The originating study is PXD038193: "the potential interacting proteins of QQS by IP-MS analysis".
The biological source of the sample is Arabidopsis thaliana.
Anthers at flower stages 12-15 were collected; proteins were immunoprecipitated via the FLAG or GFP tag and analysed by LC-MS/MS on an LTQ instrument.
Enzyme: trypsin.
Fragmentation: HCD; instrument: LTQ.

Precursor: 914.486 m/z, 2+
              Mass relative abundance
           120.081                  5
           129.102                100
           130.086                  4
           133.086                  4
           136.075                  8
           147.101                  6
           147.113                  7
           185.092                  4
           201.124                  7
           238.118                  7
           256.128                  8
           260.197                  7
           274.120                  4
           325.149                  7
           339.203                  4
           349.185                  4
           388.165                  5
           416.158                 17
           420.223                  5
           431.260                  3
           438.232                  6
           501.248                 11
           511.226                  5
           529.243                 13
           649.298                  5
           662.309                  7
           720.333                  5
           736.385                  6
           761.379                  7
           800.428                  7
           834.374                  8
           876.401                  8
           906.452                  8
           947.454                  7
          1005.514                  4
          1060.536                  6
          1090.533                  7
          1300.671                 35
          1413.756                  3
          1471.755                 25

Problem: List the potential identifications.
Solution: DLKPSNLLLNANC[+57.0215]DLK
Confidence in the match: confident

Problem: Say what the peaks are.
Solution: y1-18 at 129.10; y13 at 1471.76; y7 at 834.37; y2 at 260.20; y8 at 947.45; y1 at 147.11; y14^2 at 800.43; a2 at 201.12; y9 at 1060.54; y13^2 at 736.39; y6 at 720.33; y5 at 649.30; y1-17 at 130.09; b3-18 at 339.20

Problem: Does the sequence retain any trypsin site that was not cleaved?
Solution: There are none.

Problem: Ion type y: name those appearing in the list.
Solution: y1, y2, y5, y6, y7, y8, y9, y13 and y14.